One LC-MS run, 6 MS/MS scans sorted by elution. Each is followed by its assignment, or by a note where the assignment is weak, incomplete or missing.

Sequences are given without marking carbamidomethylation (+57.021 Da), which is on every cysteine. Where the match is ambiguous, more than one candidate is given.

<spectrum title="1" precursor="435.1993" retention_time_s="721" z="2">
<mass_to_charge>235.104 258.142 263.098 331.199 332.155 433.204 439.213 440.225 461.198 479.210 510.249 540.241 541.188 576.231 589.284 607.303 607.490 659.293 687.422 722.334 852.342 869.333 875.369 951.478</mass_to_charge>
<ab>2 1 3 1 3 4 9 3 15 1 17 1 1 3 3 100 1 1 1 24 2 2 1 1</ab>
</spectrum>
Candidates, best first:
1. FDPAYEK	85%
2. none of these	15%
Matched peaks:
a2	235.10
y2-18	258.14
b2	263.10
a3	332.16
y3	439.21
int(PAYE)	461.20
y4	510.25
b5-18	576.23
y5-18	589.28
y5	607.30
y6	722.33

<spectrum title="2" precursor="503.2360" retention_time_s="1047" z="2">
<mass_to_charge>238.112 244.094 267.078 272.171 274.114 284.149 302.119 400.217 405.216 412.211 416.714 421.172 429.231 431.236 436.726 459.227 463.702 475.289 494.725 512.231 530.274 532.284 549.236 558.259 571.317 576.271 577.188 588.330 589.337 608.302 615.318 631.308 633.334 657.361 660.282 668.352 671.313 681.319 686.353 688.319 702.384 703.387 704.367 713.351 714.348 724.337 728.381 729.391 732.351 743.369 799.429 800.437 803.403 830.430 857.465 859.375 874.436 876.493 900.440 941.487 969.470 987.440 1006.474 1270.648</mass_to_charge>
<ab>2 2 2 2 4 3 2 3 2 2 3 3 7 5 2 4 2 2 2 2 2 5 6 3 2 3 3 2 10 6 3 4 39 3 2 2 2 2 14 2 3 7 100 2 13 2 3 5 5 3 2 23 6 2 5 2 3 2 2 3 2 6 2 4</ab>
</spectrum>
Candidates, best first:
1. DWATTFHK	75%
2. none of these	25%
Matched peaks:
a2	274.11
b2	302.12
y3	431.24
y7-18^2+	436.73
precursor-17^2+	494.73
y4	532.28
y5-18	615.32
y5	633.33
y6-18	686.35
y6	704.37
b7	859.38

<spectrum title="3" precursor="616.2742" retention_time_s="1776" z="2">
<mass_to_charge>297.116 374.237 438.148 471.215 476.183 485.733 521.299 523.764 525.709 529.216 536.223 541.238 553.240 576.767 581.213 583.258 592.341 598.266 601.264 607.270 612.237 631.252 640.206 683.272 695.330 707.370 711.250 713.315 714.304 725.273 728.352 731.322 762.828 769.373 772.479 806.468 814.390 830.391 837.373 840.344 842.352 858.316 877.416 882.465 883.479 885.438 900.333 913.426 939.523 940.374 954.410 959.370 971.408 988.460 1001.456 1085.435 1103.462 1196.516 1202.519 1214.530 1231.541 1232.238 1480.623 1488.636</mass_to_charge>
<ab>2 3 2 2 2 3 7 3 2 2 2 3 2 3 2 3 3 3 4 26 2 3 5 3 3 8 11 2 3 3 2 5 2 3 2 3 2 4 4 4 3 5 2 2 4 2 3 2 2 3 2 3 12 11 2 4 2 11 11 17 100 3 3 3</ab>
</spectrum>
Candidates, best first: no confident match

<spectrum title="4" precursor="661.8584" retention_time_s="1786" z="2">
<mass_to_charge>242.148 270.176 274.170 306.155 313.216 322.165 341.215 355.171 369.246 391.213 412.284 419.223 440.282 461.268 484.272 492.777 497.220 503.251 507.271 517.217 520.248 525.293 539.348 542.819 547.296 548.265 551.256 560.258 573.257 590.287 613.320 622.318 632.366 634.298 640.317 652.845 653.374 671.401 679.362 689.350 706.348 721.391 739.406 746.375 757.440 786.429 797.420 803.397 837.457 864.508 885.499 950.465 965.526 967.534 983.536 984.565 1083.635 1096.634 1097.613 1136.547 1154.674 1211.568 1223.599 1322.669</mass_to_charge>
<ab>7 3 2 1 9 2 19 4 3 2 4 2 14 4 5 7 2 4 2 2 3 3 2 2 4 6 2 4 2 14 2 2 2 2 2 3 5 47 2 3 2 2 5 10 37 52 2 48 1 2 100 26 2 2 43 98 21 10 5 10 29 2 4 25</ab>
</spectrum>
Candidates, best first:
1. EPLPEPIAESIK	50%
2. none of these	50%
Matched peaks:
b4-18	419.22
b5-18	548.27
y7	757.44
y9-18	965.53
y9	983.54
y10	1096.63

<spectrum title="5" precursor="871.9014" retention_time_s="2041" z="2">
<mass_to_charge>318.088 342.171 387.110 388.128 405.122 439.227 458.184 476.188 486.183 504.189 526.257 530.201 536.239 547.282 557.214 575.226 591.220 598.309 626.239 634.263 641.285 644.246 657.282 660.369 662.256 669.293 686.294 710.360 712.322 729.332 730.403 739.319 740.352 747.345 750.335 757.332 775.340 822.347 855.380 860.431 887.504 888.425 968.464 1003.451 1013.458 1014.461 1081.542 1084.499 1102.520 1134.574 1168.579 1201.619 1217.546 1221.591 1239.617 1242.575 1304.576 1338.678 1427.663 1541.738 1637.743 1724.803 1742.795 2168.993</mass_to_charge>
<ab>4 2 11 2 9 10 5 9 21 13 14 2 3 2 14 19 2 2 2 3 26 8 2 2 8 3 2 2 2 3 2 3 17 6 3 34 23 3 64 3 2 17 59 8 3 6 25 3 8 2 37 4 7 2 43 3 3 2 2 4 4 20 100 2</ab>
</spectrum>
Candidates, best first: not identified

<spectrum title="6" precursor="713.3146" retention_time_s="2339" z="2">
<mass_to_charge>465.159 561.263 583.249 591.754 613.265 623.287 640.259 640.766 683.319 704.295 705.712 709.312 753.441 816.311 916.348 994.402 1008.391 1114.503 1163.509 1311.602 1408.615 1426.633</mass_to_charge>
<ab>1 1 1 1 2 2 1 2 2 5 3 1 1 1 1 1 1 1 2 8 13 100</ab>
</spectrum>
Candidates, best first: unknown

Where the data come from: The sample was prepared from Periconia digitata. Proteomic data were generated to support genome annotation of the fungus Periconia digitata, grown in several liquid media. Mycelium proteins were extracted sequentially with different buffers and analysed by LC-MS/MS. Recorded for this sample: strain: Y3 (CNCM I-4278); material: mycelium. Digestion: trypsin. Instrument: timsTOF Pro.